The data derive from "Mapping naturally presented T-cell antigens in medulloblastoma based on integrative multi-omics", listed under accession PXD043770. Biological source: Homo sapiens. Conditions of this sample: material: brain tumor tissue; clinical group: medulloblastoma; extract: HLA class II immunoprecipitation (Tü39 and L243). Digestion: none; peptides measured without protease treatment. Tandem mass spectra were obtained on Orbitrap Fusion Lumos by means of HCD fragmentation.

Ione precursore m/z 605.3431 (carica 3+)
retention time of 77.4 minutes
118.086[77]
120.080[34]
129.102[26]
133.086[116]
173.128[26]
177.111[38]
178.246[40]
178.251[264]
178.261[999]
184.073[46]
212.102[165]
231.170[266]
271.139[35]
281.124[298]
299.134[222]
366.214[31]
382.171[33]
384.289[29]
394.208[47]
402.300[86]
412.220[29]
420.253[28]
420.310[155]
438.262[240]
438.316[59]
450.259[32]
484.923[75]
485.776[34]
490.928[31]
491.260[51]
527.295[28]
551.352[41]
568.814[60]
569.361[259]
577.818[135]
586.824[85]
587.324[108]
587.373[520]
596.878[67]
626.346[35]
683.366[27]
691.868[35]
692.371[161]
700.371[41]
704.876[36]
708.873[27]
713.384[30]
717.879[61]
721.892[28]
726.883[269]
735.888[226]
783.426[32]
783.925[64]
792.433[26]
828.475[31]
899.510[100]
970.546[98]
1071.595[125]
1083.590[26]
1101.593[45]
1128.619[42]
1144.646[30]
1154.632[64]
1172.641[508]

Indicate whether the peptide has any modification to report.
No.

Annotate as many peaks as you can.
y_1 (118.09); y_2 (231.17); b_8 (899.51); b_8 2+ (450.26); b_9 (970.55); b_9 2+ (485.78); b_10 (1071.60); b_11 (1172.64); b_11 2+ (586.82); b_13 2+ (692.37); b_14 2+ (735.89); b_15 2+ (792.43); b_10-H2O 2+ (527.30); b_11-H2O (1154.63); b_11-H2O 2+ (577.82); b_12-H2O 2+ (626.35); b_13-H2O 2+ (683.37); b_14-H2O 2+ (726.88); b_15-H2O 2+ (783.43); a_11 (1144.65); internal PSN-H2O (281.12); internal PSN (299.13); internal PSNL (412.22); imm F (120.08); b_11 2+ 13C (587.32)

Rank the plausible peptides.
APSNLRFLATTPNSLLV, 0.99

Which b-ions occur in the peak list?
b8, b9, b10, b11, b13, b14 and b15.

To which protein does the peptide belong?
Fibronectin (FN1, P02751), residues 1996 to 2012.

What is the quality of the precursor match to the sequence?
Theoretical m/z = 605.3439, thus error = -1.3 ppm.